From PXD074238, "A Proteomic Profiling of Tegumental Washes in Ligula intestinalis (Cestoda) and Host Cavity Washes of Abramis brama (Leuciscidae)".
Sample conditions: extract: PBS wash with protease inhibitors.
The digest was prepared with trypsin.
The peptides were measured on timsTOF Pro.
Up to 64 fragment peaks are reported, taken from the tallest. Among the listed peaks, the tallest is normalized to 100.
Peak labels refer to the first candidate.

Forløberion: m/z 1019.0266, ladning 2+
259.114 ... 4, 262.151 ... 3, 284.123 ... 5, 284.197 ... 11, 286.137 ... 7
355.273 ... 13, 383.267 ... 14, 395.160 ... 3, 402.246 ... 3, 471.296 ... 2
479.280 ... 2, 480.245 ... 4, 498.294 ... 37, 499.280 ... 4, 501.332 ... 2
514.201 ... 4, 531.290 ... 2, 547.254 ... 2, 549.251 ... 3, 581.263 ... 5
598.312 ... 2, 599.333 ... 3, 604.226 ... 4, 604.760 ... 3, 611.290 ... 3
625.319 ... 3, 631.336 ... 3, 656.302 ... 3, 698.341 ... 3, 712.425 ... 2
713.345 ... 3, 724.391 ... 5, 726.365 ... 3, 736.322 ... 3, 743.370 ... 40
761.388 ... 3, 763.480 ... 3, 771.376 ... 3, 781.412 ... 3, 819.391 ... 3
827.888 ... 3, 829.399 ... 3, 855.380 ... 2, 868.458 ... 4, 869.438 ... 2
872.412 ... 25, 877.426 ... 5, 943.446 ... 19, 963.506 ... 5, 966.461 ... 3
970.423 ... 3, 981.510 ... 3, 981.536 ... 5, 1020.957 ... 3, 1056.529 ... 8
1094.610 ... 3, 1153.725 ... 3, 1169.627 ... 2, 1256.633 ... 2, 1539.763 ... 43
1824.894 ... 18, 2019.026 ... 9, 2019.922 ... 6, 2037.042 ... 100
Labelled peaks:
402.246	y3 +LNR
531.290	y4 +E
743.370	y6 +PD
872.412	y7 +E
943.446	y8 +A
1056.529	y9 +L
1169.627	y10 +I
1256.633	y11 +S
1539.763	y14 +PEG
827.888	y15++ +D
877.426	y16++ +V
1824.894	y17 +A
284.197	b3 +IVA
383.267	b4 +V
498.294	b5 +D
724.391	b7 +PE
781.412	b8 +G
868.458	b9 +S
981.536	b10 +I
1094.610	b11 +L
855.380	y7-NH3
713.345	y13-NH3++
761.388	y14-H2O++
819.391	y15-NH3++
963.506	b10-H2O
355.273	a4
2037.042	p
284.123	internal PEG
286.137	internal AVD
Sequences that fit:
* IVAVDPEGSILAEPDELNR (prob. 0.99)
Molecular formula: C88H145N23O32; Calculated mass: 2036.0426 Da; Backbone bonds with an ion: 13 of 18; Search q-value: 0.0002; Residues whose order the peaks leave open: I1-V2, P6-E7, P14-D15, L17-R19